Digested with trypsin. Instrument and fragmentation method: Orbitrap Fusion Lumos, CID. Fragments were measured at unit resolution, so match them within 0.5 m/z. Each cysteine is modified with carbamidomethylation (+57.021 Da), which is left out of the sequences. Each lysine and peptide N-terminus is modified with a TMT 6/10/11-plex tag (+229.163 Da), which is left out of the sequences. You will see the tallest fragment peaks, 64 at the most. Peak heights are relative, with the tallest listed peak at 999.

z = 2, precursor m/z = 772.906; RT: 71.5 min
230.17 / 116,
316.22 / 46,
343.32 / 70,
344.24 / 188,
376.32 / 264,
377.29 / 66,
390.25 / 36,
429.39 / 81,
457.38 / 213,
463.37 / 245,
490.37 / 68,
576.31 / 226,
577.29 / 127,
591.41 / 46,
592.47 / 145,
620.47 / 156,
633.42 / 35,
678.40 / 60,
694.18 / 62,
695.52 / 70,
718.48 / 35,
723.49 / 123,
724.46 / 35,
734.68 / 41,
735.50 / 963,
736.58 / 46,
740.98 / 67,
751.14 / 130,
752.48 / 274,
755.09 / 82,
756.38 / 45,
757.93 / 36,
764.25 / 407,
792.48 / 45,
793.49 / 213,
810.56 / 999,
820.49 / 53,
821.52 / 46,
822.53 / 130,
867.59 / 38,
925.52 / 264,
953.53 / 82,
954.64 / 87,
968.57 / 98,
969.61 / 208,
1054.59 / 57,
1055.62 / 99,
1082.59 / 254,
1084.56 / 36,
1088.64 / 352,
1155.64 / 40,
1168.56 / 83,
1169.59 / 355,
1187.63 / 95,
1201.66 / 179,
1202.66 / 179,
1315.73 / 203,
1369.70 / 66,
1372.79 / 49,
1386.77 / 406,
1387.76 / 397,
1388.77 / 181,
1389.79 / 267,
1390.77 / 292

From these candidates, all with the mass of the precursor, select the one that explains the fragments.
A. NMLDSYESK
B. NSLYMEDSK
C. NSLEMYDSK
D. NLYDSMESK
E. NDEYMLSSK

Option D: NLYDSMESK. Matched b and y ion counts: 9 for A, 6 for B, 7 for C, 16 for D and 7 for E.

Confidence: almost certain, 99%
Ions assigned:
a1 316.22
b1 344.24
y1 376.32
y1 isotope 377.29
a2 429.39
b2 457.38
y2 463.37
y3 or a3 592.47
b3 620.47
b4-NH3 718.48
y4 723.49
y4 isotope 724.46
b4 735.50
b4 isotope 736.58
prec-H2O++ 764.25
y5-H2O 792.48
y5-NH3 793.49
y5 810.56
b5 822.53
y6 925.52
b6 953.53
a7 1054.59
b7 1082.59
y7 1088.64
b8 1169.59
y8 1201.66